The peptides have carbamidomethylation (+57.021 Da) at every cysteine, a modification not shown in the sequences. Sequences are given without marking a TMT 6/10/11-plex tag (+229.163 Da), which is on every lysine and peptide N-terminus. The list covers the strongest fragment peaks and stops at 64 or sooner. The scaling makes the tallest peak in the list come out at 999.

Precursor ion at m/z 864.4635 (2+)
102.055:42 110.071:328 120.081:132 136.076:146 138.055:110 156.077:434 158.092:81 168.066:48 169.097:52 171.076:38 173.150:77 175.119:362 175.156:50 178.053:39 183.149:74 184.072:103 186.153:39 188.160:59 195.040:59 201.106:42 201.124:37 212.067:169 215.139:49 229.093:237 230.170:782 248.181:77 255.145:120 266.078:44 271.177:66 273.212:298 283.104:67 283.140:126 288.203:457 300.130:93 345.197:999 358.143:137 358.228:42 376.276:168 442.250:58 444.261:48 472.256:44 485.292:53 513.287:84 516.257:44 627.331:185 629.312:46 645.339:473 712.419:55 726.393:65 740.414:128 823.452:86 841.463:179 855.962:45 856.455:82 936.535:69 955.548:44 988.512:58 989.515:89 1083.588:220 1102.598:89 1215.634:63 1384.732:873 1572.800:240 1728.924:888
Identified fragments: 102.055 = immonium E; 158.092 = y1-NH3; 175.119 = y1; 230.170 = whole tag; 271.177 = y2-NH3; 283.140 = int PAN; 288.203 = y2; 345.197 = b1; 358.143 = int EPM; 442.250 = b2; 485.292 = a3; 513.287 = b3; 627.331 = b4; 645.339 = y5; 712.419 = a5; 740.414 = b5; 823.452 = b6-H2O; 841.463 = b6; 936.535 = b7-H2O; 988.512 = y8; 1083.588 = b8; 1215.634 = y10
Potential peptides:
1. DPANITLEPMEIR | near certain, 99%
Mods: only the fixed ones; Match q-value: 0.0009; Taxon: Homo sapiens

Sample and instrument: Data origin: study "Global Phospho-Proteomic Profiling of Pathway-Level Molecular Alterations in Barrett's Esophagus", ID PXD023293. The specimen is from Homo sapiens. Protease used: trypsin. Instrument | Q Exactive HF-X. Peaks come from MaxQuant's processed lists, in which most multiply charged fragments are given as 1+.